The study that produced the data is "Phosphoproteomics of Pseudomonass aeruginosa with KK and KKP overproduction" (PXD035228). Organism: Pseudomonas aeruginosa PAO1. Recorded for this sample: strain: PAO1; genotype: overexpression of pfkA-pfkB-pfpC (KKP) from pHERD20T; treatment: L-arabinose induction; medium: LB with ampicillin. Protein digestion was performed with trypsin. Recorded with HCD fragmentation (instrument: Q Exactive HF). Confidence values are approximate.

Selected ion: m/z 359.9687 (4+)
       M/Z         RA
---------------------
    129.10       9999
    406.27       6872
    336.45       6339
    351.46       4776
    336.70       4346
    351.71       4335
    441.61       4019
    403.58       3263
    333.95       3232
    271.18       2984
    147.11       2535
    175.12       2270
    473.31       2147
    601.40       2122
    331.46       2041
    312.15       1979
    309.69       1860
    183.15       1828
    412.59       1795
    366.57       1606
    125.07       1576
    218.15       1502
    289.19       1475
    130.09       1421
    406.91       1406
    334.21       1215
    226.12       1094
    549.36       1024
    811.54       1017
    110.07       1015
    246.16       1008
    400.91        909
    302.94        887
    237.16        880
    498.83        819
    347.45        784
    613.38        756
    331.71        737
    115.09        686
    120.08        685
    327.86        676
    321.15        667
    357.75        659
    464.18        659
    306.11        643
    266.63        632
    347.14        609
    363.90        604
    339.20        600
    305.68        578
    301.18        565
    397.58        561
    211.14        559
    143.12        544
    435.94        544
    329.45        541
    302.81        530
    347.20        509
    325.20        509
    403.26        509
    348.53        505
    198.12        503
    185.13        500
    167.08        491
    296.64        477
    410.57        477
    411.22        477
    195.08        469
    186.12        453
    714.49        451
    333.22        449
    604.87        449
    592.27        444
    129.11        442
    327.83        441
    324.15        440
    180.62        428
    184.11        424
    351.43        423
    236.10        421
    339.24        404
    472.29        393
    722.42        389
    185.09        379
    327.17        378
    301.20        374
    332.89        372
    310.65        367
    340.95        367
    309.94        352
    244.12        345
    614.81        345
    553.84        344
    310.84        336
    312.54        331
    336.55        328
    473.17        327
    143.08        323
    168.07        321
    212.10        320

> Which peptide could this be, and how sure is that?
1. NPQTGKPIKIAAAK 0.99

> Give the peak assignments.
129.10 = y1-H2O; 130.09 = y1-NH3; 147.11 = y1; 180.62 = y4++; 184.11 = a2; 195.08 = b2-NH3; 212.10 = b2; 218.15 = y2; 237.16 = y5++; 271.18 = y8+++; 289.19 = y3; 301.20 = y6++; 327.17 = int(PQT); 331.46 = y13++++; 331.71 = y13++++ M+1; 332.89 = y10+++; 333.22 = y10+++ M+1; 339.24 = int(KPI); 357.75 = y7++; 366.57 = y11+++; 406.27 = y8++; 441.61 = y13+++; 473.31 = y5; 498.83 = y10++; 549.36 = y11++; 601.40 = y6; 604.87 = y12-NH3++; 613.38 = y12++; 714.49 = y7; 811.54 = y8